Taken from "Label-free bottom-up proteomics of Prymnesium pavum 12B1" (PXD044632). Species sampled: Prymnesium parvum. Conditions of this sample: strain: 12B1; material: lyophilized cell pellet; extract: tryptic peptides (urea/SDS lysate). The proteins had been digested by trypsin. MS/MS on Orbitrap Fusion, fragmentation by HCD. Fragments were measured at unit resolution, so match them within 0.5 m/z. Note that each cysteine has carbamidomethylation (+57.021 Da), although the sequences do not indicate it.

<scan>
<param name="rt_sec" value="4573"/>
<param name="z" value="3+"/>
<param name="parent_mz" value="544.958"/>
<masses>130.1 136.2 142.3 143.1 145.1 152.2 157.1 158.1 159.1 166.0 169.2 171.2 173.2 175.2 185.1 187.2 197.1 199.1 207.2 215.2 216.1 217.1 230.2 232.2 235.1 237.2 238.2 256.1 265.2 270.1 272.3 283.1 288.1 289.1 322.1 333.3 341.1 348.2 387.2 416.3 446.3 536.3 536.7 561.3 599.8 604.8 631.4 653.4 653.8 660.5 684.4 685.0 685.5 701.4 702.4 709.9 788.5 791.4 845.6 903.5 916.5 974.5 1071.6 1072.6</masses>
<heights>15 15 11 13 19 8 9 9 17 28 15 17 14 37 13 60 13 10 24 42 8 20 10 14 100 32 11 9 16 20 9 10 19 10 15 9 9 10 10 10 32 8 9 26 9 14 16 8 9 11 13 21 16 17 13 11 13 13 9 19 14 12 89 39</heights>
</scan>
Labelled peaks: y1 (175.2); y2 (288.1); y3^2+ (173.2); y4 (446.3); y5 (561.3); y7 (788.5); y8 (903.5); y9 (974.5); y10 (1071.6); y10^2+ (536.3); y11^2+ (604.8); y12^2+ (653.8); y13^2+ (709.9); b2 (215.2); b8 (845.6); y1-18 (157.1); b2-18 (197.1); a2 (187.2); a6 (631.4)
Plausible peptides:
- LTIPHPADNLDTGIR, probability 99%
Bond coverage: 12 of 14 | Protein: WW domain-containing protein (AB1Y20_004479, A0AB34IZC7) | Location: 83-97 | Neutral mass: 1631.852 Da